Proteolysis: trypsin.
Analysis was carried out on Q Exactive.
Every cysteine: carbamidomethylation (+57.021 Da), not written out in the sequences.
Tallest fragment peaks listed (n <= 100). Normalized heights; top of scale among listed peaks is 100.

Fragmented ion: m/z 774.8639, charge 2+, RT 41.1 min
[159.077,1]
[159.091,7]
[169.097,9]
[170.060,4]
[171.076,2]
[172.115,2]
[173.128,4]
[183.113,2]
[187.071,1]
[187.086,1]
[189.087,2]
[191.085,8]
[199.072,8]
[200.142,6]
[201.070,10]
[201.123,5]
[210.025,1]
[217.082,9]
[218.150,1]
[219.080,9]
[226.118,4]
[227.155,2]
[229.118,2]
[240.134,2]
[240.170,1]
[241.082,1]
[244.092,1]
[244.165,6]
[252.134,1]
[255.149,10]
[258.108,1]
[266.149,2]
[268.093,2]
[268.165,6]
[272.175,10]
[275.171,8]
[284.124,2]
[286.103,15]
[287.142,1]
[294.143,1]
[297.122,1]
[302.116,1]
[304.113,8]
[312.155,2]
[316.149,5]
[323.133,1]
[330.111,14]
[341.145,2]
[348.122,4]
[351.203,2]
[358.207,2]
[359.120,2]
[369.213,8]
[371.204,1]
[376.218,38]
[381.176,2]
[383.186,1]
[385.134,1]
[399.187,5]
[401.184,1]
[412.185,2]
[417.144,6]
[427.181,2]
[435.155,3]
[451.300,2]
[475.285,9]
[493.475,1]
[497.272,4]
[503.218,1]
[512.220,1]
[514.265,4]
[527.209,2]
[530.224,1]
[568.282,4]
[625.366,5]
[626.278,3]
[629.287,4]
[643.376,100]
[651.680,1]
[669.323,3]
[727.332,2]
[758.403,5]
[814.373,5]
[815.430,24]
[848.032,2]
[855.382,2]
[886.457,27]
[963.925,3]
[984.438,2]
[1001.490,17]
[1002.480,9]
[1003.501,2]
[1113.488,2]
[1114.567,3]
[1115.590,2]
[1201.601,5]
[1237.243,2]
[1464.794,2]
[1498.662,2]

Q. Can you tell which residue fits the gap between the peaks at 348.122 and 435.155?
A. The distance between the peaks is 87.033, which fits the residue mass of serine (S), 87.032.

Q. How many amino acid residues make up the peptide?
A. Number of residues: 16.

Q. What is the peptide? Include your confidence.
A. MSESLDAGDPAVTGAK (99%)

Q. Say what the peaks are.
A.
159.077: internal TG
169.097: internal PA
187.071: internal DA
189.087: internal SE-CO
191.085: a2
199.072: internal SE-H2O
201.070: b2-H2O
201.123: y2-NH3
217.082: internal SE
218.150: y2
219.080: b2
229.118: internal LD
244.092: internal DAG
268.165: internal PAV
275.171: y3
284.124: internal DPA
286.103: internal SES-H2O
304.113: internal SES
316.149: internal SLD
330.111: b3-H2O
341.145: internal AGDP
348.122: b3
358.207: y4-H2O
359.120: internal DAGD
369.213: internal PAVT
376.218: y4
417.144: b4-H2O
435.155: b4
475.285: y5
497.272: internal PAVTGA
530.224: b5-H2O
625.366: y7-H2O
643.376: y7
758.403: y8
815.430: y9
886.457: y10
1001.490: y11
1114.567: y12
1201.601: y13

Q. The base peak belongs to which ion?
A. mz=643.376; ion=y7; description=the last 7 residues (PAVTGAK), charge 1+

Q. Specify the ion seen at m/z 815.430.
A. m/z 815.430 is assigned as y9, that is, the last 9 residues (GDPAVTGAK), charge 1+.